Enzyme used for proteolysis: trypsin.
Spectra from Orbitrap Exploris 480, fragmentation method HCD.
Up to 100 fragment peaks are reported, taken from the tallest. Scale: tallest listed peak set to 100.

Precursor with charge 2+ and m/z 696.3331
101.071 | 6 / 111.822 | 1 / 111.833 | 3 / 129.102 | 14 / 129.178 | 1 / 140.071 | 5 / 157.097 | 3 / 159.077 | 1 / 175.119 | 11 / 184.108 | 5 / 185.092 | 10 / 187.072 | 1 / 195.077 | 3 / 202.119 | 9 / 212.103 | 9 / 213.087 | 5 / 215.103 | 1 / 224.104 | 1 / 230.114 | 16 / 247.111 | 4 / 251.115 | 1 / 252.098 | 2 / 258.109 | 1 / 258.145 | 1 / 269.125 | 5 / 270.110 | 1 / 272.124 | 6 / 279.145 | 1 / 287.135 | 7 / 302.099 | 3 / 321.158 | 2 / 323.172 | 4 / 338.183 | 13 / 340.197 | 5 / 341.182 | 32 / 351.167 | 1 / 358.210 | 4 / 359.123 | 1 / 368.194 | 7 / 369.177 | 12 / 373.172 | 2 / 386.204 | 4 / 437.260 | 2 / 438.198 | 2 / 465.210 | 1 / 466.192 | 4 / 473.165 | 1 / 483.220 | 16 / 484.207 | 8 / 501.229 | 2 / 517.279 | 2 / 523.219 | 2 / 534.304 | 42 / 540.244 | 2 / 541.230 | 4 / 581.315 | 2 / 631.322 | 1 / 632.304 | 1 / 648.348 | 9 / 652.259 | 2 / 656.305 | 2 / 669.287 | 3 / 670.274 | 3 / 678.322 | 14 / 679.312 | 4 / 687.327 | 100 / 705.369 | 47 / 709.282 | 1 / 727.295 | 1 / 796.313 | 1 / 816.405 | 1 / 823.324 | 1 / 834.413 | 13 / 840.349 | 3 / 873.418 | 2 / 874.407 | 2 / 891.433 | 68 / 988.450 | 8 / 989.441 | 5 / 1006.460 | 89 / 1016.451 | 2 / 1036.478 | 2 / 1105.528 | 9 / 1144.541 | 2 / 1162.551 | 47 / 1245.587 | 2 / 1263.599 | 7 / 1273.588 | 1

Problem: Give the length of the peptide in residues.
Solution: Residues: 13.

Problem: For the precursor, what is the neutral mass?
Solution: 1390.652 Da, where the mass equals 2 times (m/z − 1.00728).

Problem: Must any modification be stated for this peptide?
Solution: No, there is none to report.

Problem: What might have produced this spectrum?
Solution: QTGVDGEGNPVYR
Estimated probability: 99%

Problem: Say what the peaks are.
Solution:
m/z 175.119: y1
m/z 338.183: y2
m/z 534.304: y4
m/z 648.348: y5
m/z 705.369: y6
m/z 834.413: y7
m/z 891.433: y8
m/z 1006.460: y9
m/z 1105.528: y10
m/z 1162.551: y11
m/z 1263.599: y12
m/z 632.304: y12^2+
m/z 230.114: b2
m/z 287.135: b3
m/z 386.204: b4
m/z 501.229: b5
m/z 321.158: y2-NH3
m/z 517.279: y4-NH3
m/z 631.322: y5-NH3
m/z 816.405: y7-H2O
m/z 873.418: y8-H2O
m/z 874.407: y8-NH3
m/z 988.450: y9-H2O
m/z 989.441: y9-NH3
m/z 1144.541: y11-H2O
m/z 1245.587: y12-H2O
m/z 212.103: b2-H2O
m/z 213.087: b2-NH3
m/z 269.125: b3-H2O
m/z 270.110: b3-NH3
m/z 368.194: b4-H2O
m/z 369.177: b4-NH3
m/z 483.220: b5-H2O
m/z 484.207: b5-NH3
m/z 540.244: b6-H2O
m/z 541.230: b6-NH3
m/z 669.287: b7-H2O
m/z 670.274: b7-NH3
m/z 727.295: b8-NH3
m/z 840.349: b9-H2O
m/z 1036.478: b11-H2O
m/z 101.071: a1
m/z 202.119: a2
m/z 358.210: a4
m/z 687.327: p-H2O^2+
m/z 129.102: GV-CO internal
m/z 157.097: GV internal
m/z 159.077: TG internal
m/z 187.072: GE internal
m/z 215.103: VD internal
m/z 258.145: TGV internal
m/z 272.124: GVD internal
m/z 302.099: DGE internal
m/z 359.123: DGEG internal
m/z 373.172: TGVD internal

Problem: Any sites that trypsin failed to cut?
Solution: Count: 0.

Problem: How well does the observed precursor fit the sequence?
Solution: Taking 696.3311 as the calculated m/z, the error equals +2.8 ppm.

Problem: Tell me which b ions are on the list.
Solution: b2, b3, b4 and b5.